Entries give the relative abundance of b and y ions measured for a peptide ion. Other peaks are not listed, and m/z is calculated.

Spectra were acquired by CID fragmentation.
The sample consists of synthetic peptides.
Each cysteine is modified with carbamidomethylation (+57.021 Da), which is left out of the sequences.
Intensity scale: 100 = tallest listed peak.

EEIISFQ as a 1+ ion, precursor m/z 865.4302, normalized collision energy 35
259.092 4 b2
294.145 10 y2
372.177 21 b3
381.177 19 y3
485.261 23 b4
494.261 32 y4
572.293 25 b5
607.345 19 y5
719.361 100 b6

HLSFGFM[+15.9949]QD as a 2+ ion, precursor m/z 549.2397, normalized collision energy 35
251.150 6 b2
262.103 34 y2
271.640 2 b5^2
338.182 13 b3
345.174 3 b6^2
409.139 49 y3
418.692 66 b7^2
482.721 91 b8^2
485.251 24 b4
542.272 13 b5
556.207 2 y4
613.229 18 y5
689.341 74 b6
760.297 24 y6
836.376 100 b7
847.329 4 y7
964.435 5 b8

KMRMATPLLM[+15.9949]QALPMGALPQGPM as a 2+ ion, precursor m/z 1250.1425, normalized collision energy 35
529.244 70 y5
618.321 5 b5
642.328 12 y6
694.864 5 b12^2
719.369 5 b6
770.387 2 y8
799.933 8 b14^2
901.427 5 y9
929.506 15 b8
986.024 10 b18^2
998.480 95 y10
1042.590 22 b9
1098.580 25 b20^2
1111.564 12 y11
1120.575 5 y21^2
1127.091 18 b21^2
1175.617 2 b22^2
1182.601 5 y12
1186.095 27 y22^2
1189.625 8 b10
1310.660 2 y13
1317.684 5 b11
1388.721 15 b12
1457.695 5 y14
1501.805 100 b13
1598.858 5 b14
1729.898 12 b15
1780.916 10 y17
1786.920 2 b16
1857.957 10 b17
1971.041 73 b18

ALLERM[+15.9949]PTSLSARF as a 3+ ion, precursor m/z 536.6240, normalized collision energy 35
185.128 7 b2
297.174 1 y5^2
298.213 3 b3
340.690 1 y6^2
365.699 3 b6^2
393.224 5 y3
414.226 2 b7^2
427.255 3 b4
439.740 7 y8^2
464.750 15 b8^2
480.257 19 y4
508.266 13 b9^2
513.258 4 y9^2
564.808 6 b10^2
583.356 1 b5
591.308 9 y10^2
593.341 8 y5
608.324 6 b11^2
643.842 1 b12^2
655.830 27 y11^2
680.373 20 y6
712.372 100 y12^2
721.893 3 b13^2
730.392 5 b6
878.473 2 y8

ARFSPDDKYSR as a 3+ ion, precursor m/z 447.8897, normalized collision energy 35
175.119 2 y1
213.111 2 y3^2
228.146 2 b2
262.151 8 y2
277.158 21 y4^2
334.672 100 y5^2
425.214 55 y3
462.246 10 b4
540.759 2 b9^2
553.309 3 y4
557.762 2 y9^2
584.275 1 b10^2
668.336 2 y5
674.326 66 b6
789.353 11 b7

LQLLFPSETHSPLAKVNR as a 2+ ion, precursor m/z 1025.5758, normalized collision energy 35
355.234 6 b3
388.230 2 y3
468.318 3 b4
516.325 4 y4
587.362 5 y5
615.386 5 b5
700.446 2 y6
712.439 2 b6
718.386 23 y13^2
791.920 16 y14^2
797.499 21 y7
799.471 1 b7
848.462 10 y15^2
881.499 1 b16^2
884.531 15 y8
905.005 15 y16^2
928.514 3 b8
969.034 3 y17^2
1122.638 13 y10
1166.620 6 b10
1251.680 3 y11
1253.652 10 b11
1338.712 4 y12
1435.765 100 y13
1463.789 3 b13
1534.826 3 b14
1582.834 18 y14
1662.921 3 b15
1695.918 3 y15
1809.002 2 y16
1876.033 2 b17